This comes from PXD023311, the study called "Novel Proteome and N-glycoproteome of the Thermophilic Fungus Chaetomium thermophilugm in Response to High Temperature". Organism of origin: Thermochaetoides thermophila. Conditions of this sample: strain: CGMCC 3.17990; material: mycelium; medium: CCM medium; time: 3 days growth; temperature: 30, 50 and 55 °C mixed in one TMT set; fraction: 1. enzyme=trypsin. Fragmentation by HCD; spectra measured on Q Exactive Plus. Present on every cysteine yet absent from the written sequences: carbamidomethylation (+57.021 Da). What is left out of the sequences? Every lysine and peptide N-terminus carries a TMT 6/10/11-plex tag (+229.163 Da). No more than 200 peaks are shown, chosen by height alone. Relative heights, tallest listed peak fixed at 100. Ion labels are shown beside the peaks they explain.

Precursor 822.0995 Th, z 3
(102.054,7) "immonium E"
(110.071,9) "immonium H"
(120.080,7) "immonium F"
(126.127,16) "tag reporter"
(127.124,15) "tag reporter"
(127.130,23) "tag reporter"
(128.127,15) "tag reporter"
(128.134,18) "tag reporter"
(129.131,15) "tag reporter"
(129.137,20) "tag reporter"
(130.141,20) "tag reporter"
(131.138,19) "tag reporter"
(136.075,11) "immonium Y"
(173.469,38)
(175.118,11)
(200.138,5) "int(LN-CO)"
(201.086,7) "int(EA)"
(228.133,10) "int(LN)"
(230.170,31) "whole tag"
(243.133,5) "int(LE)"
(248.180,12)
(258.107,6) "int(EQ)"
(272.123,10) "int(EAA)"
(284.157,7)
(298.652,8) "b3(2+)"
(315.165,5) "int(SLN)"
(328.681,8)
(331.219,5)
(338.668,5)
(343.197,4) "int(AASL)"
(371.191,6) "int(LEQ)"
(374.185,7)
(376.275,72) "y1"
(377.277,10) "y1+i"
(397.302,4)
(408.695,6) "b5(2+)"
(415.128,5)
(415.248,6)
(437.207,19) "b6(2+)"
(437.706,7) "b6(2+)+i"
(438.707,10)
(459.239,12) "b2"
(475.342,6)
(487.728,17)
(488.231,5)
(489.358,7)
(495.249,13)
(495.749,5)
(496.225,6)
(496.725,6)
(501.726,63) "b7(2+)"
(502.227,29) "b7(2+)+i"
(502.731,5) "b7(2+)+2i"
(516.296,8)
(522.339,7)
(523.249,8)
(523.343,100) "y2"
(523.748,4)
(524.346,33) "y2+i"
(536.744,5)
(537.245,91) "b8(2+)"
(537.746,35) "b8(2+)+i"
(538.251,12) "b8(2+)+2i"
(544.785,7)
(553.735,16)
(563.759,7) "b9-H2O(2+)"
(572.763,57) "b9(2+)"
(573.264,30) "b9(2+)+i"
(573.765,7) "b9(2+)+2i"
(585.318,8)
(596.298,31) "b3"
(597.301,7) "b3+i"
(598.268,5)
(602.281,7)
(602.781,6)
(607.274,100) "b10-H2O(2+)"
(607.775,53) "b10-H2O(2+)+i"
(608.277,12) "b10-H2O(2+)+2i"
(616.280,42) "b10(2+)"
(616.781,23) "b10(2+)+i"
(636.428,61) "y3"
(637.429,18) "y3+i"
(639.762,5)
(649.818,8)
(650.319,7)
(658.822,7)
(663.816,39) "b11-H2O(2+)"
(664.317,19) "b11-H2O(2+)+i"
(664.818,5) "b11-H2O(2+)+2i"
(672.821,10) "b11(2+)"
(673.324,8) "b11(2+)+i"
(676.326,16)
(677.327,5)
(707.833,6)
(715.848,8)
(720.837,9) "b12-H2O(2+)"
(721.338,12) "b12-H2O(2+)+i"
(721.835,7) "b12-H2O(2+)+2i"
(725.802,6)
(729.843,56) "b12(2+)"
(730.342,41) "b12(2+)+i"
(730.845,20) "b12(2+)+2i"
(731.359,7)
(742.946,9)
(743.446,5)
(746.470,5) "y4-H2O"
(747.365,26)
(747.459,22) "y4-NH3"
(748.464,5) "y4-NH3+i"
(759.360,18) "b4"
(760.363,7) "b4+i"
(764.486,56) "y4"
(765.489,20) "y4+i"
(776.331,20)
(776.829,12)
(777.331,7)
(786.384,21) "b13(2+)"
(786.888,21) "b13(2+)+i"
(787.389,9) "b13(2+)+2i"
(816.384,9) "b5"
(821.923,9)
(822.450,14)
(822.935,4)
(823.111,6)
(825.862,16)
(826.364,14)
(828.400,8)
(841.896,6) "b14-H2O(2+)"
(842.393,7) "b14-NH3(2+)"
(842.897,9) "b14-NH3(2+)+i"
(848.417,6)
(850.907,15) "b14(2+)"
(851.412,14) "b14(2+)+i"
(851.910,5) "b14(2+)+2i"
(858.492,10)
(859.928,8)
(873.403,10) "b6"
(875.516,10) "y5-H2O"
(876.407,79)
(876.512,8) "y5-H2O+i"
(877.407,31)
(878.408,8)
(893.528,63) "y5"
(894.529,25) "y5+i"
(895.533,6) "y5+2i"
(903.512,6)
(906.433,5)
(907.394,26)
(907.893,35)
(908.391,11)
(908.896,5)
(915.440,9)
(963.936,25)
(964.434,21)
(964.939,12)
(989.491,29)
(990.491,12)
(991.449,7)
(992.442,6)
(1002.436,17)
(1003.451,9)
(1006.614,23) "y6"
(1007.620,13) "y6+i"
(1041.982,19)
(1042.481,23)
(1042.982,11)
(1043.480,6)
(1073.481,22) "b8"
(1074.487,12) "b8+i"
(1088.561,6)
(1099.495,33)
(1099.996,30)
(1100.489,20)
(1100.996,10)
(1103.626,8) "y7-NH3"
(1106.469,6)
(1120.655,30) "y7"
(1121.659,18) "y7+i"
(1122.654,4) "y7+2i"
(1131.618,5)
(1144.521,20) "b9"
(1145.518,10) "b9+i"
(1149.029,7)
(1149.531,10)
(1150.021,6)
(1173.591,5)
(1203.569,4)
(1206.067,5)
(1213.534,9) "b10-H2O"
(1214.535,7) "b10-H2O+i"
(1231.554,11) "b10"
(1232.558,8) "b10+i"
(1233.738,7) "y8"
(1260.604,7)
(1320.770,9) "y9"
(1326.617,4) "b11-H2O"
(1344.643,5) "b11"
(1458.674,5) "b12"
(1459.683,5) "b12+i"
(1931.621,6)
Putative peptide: NDHYGGEAASLNLEQLFK 0.99
Intensity explained: 65%
Species: Chaetomium thermophilum
Precursor neutral mass: 2463.277 Da